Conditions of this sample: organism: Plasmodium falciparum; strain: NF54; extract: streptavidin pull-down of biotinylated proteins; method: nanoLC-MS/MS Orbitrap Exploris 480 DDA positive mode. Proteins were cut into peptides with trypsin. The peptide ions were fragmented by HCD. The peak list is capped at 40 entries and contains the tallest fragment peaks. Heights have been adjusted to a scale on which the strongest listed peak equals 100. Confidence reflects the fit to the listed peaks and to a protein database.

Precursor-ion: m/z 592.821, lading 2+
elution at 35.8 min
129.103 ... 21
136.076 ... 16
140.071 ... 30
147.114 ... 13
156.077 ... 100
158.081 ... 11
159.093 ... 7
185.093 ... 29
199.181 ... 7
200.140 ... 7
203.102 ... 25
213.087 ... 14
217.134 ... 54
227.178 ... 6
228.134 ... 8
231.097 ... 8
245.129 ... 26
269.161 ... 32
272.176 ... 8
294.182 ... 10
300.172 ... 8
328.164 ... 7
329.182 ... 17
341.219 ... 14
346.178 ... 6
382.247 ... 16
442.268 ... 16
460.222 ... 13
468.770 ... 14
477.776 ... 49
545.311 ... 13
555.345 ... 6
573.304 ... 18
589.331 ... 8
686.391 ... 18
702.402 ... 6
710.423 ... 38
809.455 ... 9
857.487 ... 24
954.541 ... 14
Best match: ETPFTNILIH
Confidence: very high
Mods: none | Theoretical neutral mass: 1183.6237 Da | Explained intensity: 74% | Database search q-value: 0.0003 | Order not shown by the fragments: E1-T2, T5-I7
Ion assignments: 156.08 y1 | 199.18 int(IL-CO) | 200.14 int(NI-CO) | 203.10 a2 | 213.09 b2-H2O | 217.13 int(PF-CO) | 227.18 int(IL) | 228.13 int(NI) | 231.10 b2 | 245.13 int(PF) | 269.16 y2 | 328.16 int(TPF-H2O) | 329.18 int(TNI) | 341.22 int(NIL) | 346.18 int(TPF) | 382.25 y3 | 442.27 int(TNIL) | 460.22 int(PFTN) | 468.77 y8-H2O++ | 477.78 y8++ | 573.30 int(PFTNI) | 686.39 int(PFTNIL) | 710.42 y6 | 857.49 y7 | 954.54 y8